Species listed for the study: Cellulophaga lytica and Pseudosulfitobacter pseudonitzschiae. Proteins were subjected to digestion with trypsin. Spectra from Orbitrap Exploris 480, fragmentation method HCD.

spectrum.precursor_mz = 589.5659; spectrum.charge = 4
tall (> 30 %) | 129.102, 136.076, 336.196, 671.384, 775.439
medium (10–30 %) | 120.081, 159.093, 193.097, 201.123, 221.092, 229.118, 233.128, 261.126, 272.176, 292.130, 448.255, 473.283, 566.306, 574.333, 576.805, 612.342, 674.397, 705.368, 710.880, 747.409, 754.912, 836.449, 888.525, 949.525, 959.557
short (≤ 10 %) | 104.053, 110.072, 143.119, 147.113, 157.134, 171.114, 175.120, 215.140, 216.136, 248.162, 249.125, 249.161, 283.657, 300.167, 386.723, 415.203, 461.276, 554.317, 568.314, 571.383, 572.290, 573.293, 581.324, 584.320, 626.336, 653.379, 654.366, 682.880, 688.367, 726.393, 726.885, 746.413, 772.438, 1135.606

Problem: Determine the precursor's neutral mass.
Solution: Using (m/z − 1.00728) × 4, the mass is 2354.234 Da.

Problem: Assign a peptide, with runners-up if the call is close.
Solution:
#1 SKSKLEYIWLDGYTPTANLR (0.99)

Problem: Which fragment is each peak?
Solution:
175.120 y1
473.283 y4
574.333 y5
671.384 y6
336.196 y6 2+
772.438 y7
386.723 y7 2+
216.136 b2
836.449 b7
949.525 b8
1135.606 b9
568.314 b9 2+
710.880 b12 2+
653.379 y6-H2O
654.366 y6-NH3
193.097 internal-GY-CO
201.123 internal-LD-CO
221.092 internal-GY
229.118 internal-LD
136.076 immonium Y
159.093 immonium W